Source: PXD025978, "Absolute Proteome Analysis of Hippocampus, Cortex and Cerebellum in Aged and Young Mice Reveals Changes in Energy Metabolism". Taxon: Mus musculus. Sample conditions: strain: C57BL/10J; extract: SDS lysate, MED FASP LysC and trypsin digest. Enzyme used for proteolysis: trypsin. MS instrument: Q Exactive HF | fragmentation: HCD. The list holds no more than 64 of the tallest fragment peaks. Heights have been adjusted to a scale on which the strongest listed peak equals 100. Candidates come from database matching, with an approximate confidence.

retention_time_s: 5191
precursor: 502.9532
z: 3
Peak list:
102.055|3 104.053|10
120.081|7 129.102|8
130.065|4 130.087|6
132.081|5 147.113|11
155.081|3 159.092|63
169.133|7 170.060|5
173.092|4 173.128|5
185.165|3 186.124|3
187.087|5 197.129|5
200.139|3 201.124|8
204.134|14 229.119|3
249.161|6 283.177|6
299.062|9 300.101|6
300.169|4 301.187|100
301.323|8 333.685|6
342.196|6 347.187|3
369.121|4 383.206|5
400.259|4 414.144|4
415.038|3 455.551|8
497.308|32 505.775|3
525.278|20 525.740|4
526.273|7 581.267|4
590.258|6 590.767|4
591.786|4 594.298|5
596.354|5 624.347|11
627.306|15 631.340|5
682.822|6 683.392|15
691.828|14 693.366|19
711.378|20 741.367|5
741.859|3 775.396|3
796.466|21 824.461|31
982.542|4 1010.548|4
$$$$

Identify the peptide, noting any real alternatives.
DRGPVVSLWPVPGK [secure]

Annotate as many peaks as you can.
y1 +K (147.113), y2 +G (204.134), y3 +P (301.187), y4 +V (400.259), y5 +P (497.308), y5++ (249.161), y6 +W (683.392), y6++ (342.196), y7 +L (796.466), b5 (525.278), b6 +V (624.347), b7 +S (711.378), b8 +L (824.461), b9 +W (1010.548), b9++ (505.775), y1-H2O (129.102), y1-NH3 (130.087), y2-H2O (186.124), y3-H2O (283.177), y6-NH3++ (333.685), b7-H2O (693.366), b7-H2O++ (347.187), a6 (596.354), a9 (982.542), internal GP (155.081), internal PV-CO (169.133), internal SL-CO (173.128), internal PV (197.129), internal SL (201.124), internal LW (300.169), internal WPV (383.206), Imm-W (159.092)

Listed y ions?
y1, y2, y3, y4, y5, y6 and y7.